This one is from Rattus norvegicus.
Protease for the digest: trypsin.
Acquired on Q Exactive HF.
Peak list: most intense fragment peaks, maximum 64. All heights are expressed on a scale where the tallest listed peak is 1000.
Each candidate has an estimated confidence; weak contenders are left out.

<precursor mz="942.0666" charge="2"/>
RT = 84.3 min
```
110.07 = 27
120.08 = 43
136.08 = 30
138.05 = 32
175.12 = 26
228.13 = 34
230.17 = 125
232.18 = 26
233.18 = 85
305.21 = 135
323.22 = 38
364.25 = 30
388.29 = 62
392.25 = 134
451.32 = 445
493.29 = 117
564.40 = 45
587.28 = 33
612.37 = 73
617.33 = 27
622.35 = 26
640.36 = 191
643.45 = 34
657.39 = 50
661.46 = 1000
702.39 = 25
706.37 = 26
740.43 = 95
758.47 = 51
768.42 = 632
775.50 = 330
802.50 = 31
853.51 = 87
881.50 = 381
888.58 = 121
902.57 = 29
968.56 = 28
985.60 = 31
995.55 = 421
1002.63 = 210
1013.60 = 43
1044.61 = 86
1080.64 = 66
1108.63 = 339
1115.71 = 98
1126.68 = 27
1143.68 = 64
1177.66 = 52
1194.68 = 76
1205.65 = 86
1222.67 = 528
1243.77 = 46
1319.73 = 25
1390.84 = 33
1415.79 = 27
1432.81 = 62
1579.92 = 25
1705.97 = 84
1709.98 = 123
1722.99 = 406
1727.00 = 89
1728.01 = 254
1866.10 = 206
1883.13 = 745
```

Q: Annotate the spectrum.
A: 661.46 y3, 1883.13 prec, 768.42 b4, 1222.67 b8, 451.32 y1, 995.55 b6, 881.50 b5, 1108.63 b7, 775.50 y4, 1002.63 y6, 640.36 b3, 305.21 whole tag, 392.25 b1, 888.58 y5, 493.29 b2, 1115.71 y7, 740.43 a4, 853.51 a5, 1205.65 b8-NH3, 1194.68 a8, 612.37 a3, 1080.64 a7, 1432.81 b10, 758.47 y4-NH3, 1243.77 y8, 564.40 y2, 120.08 imm(F), 228.13 internal IN, 643.45 y3-H2O, 1390.84 y9, 985.60 y6-NH3, 364.25 a1, 1415.79 b10-NH3, 622.35 b3-H2O, 1319.73 b9

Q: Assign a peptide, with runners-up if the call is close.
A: (tmtpro)-STFQINLNPLK(tmtpro), secure

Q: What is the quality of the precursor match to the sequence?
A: The calculated value is m/z 942.0659, and the resulting error is +0.7 ppm.